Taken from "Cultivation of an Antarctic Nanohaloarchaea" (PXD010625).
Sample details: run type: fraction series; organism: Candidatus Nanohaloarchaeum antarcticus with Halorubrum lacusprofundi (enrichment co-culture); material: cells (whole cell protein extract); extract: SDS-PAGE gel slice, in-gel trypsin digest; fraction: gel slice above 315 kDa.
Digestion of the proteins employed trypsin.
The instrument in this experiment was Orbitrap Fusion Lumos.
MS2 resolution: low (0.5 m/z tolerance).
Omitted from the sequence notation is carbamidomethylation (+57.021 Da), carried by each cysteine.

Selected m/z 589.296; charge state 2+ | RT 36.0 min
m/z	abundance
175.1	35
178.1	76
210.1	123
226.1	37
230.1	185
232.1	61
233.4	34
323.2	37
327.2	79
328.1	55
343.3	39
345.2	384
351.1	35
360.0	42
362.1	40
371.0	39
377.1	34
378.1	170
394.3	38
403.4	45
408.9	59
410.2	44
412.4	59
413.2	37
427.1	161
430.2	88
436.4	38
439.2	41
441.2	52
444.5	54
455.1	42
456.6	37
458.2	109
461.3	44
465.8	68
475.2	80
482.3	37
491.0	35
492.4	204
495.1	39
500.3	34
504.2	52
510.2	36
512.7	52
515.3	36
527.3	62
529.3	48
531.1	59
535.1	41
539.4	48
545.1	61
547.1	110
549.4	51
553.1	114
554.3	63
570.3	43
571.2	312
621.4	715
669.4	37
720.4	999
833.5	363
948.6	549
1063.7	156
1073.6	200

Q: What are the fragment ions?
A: 175.1 [y1]; 232.1 [y2]; 492.4 [y4]; 621.4 [y5]; 720.4 [y6]; 833.5 [y7]; 948.6 [y8]; 1063.7 [y9]; 230.1 [b2]; 458.2 [b4]; 441.2 [b4-17]; 539.4 [b5-18]; 669.4 [b6-17]; 430.2 [a4]; 529.3 [a5]; 345.2 [b3 or y3]

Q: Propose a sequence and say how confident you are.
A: NDDIVEFLGR (99%)

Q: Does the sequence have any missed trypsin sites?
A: Missed cleavages: none.

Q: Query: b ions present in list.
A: b2 and b4.

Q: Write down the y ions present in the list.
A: y1, y2, y4, y5, y6, y7, y8 and y9.

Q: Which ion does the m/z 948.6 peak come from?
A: The ion observed at m/z 948.6 is y8. It represents the last 8 residues (DIVEFLGR), charge 1+.